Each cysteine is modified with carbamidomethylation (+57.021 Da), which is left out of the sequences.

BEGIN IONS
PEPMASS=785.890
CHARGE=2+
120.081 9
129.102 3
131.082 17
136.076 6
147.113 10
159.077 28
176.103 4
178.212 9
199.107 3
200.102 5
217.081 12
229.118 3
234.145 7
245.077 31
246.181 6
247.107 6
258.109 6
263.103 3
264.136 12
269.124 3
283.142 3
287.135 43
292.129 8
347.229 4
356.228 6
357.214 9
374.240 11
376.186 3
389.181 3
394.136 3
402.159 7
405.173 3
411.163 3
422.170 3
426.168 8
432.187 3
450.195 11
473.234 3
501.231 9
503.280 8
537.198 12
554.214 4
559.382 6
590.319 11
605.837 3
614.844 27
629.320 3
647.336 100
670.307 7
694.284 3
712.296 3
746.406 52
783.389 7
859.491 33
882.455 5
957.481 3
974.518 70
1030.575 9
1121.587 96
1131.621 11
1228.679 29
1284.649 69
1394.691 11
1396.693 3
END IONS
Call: SAQYFDLVGSEQVK
Certainty: 0.99
Close rivals: nothing close
Bonds covered: 12 of 13; Protein: xanthine dehydrogenase (LOC113497732, A0A7E5VYN6); Organism: Trichoplusia ni; Neutral mass: 1569.765 Da
Ion assignments: y1 147.11 | y2 246.18 | y3 374.24 | y4 503.28 | y5 590.32 | y6 647.34 | y7 746.41 | y8 859.49 | y9 974.52 | y10 1121.59 | y11 1284.65 | b2 159.08 | b3 287.14 | b4 450.20 | b6 712.30 | y1-H2O 129.10 | y3-H2O 356.23 | y3-NH3 357.21 | y6-H2O 629.32 | y9-NH3 957.48 | y12-H2O 1394.69 | b3-H2O 269.12 | b4-H2O 432.19 | b6-H2O 694.28 | a2 131.08 | AQ internal 200.10 | SE internal 217.08 | DL internal 229.12 | EQ internal 258.11 | FD internal 263.10 | QY-CO internal 264.14 | QY internal 292.13 | FDL internal 376.19 | GSEQ internal 402.16 | YFD internal 426.17 | immonium F 120.08 | immonium Y 136.08

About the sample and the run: The study covers Spodoptera frugiperda and Trichoplusia ni. Proteins were digested with trypsin. Fragment m/z values are singly charged equivalents where a charge could be assigned, and as recorded otherwise.